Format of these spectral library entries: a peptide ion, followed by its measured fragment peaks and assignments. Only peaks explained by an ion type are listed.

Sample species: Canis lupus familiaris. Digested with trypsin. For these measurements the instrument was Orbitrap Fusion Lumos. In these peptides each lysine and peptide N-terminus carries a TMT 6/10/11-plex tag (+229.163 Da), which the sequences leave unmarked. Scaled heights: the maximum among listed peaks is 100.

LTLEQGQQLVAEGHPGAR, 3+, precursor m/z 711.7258
101.071  9 imm. Q; 110.071  10 imm. H; 175.119  12 y1; 186.087  21 int QG; 230.170  86 intact tag; 242.151  8 int QL
257.124  8 int QQ; 314.146  12 int QGQ; 343.254  13 b1; 383.203  26 y4-NH3; 400.230  48 y4; 426.292  8 b2-H2O
444.302  45 b2; 529.390  8 a3; 537.291  8 y5; 557.385  57 b3; 594.313  42 y6; 658.434  8 a4
686.429  100 b4; 723.354  23 y7; 777.366  10 y8-NH3; 794.390  97 y8; 814.488  55 b5; 871.511  32 b6
893.459  67 y9; 999.567  42 b7; 1006.542  35 y10; 1127.625  23 b8; 1134.601  19 y11; 1240.715  9 b9
Conf.: secure, 99%

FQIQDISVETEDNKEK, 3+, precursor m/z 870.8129
120.081  4 imm. F; 230.170  100 intact tag; 349.244  19 a1; 376.276  32 y1; 377.239  21 b1; 431.793  7 y3++
477.301  7 a2; 505.299  42 b2; 590.389  12 a3; 618.385  19 b3; 725.900  7 y8++; 746.444  10 b4
818.948  7 y10++; 861.471  51 b5; 974.561  8 b6; 976.623  17 y4; 1061.591  7 b7; 1321.746  13 y7
1993.051  8 y13
Conf.: secure, 99%

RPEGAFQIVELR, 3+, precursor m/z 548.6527
101.071  4 imm. Q; 120.081  18 imm. F; 158.092  7 y1-NH3; 175.118  30 y1; 193.639  5 b1++; 229.118  3 int VE
230.170  11 intact tag; 271.177  9 y2-NH3; 276.134  5 int FQ; 288.203  66 y2; 326.685  3 b4-NH3++; 335.198  2 b4++
342.202  3 int IVE; 386.272  3 b1; 417.246  11 y3; 444.251  11 b6++; 516.314  30 y4; 595.342  5 b3-NH3
605.843  3 b9-NH3++; 612.367  12 b3; 629.399  29 y5; 652.362  17 b4-NH3; 669.389  3 b4; 712.431  15 a5
723.400  23 b5-NH3; 739.445  7 y6-H2O; 740.430  19 b5; 757.458  17 y6; 859.499  25 a6; 870.468  8 b6-NH3
887.496  11 b6; 904.522  24 y7; 975.561  3 y8; 987.560  29 a7; 998.529  5 b7-NH3; 1015.554  100 b7
1032.587  8 y9; 1100.642  16 a8; 1128.638  51 b8; 1227.708  19 b9; 1258.682  9 y11; 1356.748  29 b10
Conf.: secure, 99%

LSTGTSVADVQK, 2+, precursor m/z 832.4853
230.171  100 intact tag; 286.139  3 int VAD; 315.260  23 a1; 343.255  33 b1; 376.277  30 y1; 402.293  3 a2
430.287  16 b2; 487.309  9 y2-NH3; 503.339  5 a3; 504.336  22 y2; 531.334  6 b3; 588.357  6 b4
603.404  38 y3; 661.411  6 a5; 689.405  11 b5; 718.433  10 y4; 758.426  5 b6-H2O; 776.438  17 b6
789.470  19 y5; 823.482  10 prec-H2O++; 847.511  6 a7; 857.495  7 b7-H2O; 875.505  13 b7; 888.542  5 y6
946.542  7 b8; 975.568  9 y7; 1061.570  52 b9; 1076.618  5 y8; 1133.638  10 y9; 1160.642  11 b10
1234.684  8 y10; 1288.698  10 b11; 1303.713  4 y11-H2O; 1321.721  20 y11
Conf.: secure, 99%